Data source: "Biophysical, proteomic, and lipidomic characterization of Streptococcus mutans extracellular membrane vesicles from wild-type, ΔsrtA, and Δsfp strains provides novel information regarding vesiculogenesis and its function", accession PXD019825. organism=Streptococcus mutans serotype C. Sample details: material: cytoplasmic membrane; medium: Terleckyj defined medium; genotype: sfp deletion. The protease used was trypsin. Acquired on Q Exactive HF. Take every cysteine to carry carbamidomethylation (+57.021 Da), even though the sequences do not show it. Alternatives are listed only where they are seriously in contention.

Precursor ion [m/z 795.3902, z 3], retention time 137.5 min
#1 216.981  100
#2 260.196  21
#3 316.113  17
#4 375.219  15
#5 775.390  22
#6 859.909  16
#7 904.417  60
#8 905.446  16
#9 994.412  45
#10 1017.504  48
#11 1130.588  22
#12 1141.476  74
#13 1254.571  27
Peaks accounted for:
  260.196 y2
  375.219 y3
  775.390 y7
  904.417 y8
  994.412 b8
  1017.504 y9
  1130.588 y10
  1141.476 b9
  1254.571 b10
Peptide candidates: {"KDFMDEDLFLILEDDGIDLK": 0.90}
Elemental formula: C107H166N22O37S; Theoretical neutral mass: 2383.1505 Da; Error: -0.7 ppm; Explained intensity: 69%; Cleavages seen: 8 of 19